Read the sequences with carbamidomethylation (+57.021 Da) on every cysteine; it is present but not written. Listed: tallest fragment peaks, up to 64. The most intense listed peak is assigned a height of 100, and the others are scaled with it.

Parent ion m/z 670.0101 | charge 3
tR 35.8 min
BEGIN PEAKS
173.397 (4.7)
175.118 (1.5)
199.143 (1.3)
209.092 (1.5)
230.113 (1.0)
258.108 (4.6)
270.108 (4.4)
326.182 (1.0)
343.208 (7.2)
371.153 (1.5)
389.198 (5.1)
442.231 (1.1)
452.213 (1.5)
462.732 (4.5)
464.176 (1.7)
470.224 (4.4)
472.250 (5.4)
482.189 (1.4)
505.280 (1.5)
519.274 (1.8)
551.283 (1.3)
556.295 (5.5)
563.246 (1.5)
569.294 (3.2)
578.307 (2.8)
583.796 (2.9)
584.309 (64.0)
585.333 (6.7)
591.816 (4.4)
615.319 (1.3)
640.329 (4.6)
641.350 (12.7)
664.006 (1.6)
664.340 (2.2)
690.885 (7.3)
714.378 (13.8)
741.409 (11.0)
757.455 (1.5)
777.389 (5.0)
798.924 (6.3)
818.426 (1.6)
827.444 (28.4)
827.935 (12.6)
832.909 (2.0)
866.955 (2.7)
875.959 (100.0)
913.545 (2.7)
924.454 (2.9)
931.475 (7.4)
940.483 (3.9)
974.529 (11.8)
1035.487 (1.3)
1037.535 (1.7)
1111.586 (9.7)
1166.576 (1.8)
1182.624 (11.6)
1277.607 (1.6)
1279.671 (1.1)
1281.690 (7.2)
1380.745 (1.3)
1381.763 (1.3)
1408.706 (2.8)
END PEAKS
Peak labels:
y1 +R	175.118
y3 +PA	343.208
y4 +E	472.250
y5 +I	585.333
y6 +E	714.378
y8 +FI	974.529
y9 +H	1111.586
y9++	556.295
y10 +A	1182.624
y10++	591.816
y11 +V	1281.690
y11++	641.350
y12++ +V	690.885
y13++ +T	741.409
y14++ +D	798.924
y16++ +PG	875.959
y16+++	584.309
y17++ +E	940.483
b3 +GAE	258.108
y3-NH3	326.182
y15-H2O++	818.426
y16-H2O++	866.955
y17-H2O++	931.475
a3	230.113
prec-H2O+++	664.006
prec-NH3+++	664.340
int VV	199.143
int PGD	270.108
int PGDT	371.153
int PGDTV	470.224
int PGDTVV	569.294
Ranked matches:
  GAEPGDTVVAHFIEIEPAR (secure, 99%)
Protein: Acetamidase/formamidase family protein (FEAC_17800, A0A0D8FTY4); Protein positions: 73-91; Protein's organism: Ferrimicrobium acidiphilum; Observed mass: 2007.008 Da

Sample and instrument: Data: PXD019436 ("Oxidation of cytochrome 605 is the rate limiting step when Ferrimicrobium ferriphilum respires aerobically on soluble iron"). Taxonomy: Ferrimicrobium acidiphilum DSM 19497. The study asks which respiratory proteins let the acidophilic actinobacterium Ferrimicrobium acidiphilum oxidise extracellular ferrous iron, combining in situ absorbance kinetics on intact cells with genomic and proteomic analysis. For the proteome, a single cell pellet was digested and fractionated offline into 12 fractions, each analysed by LC-MS/MS. Conditions of this sample: run type: fraction series; strain: DSM 19497; material: cells; fraction: basic reverse phase fraction 08. Protease for the digest: trypsin. Instrument: Orbitrap Fusion, HCD.